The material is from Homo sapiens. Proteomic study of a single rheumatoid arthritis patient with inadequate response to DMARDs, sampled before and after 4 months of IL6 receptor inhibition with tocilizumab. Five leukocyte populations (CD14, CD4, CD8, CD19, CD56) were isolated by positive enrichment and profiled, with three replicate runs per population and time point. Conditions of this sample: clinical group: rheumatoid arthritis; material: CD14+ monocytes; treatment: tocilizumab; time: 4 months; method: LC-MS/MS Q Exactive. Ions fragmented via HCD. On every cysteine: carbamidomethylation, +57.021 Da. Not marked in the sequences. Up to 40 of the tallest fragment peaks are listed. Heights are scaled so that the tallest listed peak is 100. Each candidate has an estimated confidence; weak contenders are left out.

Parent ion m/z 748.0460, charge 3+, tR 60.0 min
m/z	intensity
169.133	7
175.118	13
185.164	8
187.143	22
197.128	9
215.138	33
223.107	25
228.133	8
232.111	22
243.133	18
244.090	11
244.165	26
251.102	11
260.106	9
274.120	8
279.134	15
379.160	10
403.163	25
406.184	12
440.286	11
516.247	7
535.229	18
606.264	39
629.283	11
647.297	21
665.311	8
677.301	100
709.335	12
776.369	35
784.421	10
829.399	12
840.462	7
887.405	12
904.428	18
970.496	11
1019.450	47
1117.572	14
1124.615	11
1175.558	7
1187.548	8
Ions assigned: y1 at 175.118 | y3 at 406.184 | y4 at 535.229 | y5 at 606.264 | y6 at 677.301 | y7 at 776.369 | y8 at 904.428 | y9 at 1019.450 | b2 at 243.133 | b3 at 403.163 | b4 at 516.247 | b7 at 840.462 | b10 at 1124.615 | y8-NH3 at 887.405 | a2 at 215.138 | internal-PV-CO at 169.133 | internal-PV at 197.128 | internal-LN at 228.133 | internal-DQ at 244.090 | internal-CL at 274.120
Assignment: LECLKPVLNGVDQVAAECAR
Match confidence: 99%
Elemental formula: C94H160N28O31S2
Theoretical neutral mass: 2241.1246 Da
Precursor mass error: -3.7 ppm
Cleavages seen: 13 of 19
Organism: Homo sapiens
Precursor neutral mass: 2241.116 Da
Residues the ladder does not order: L1-E2, K5-V7, L8-G10, C18-A19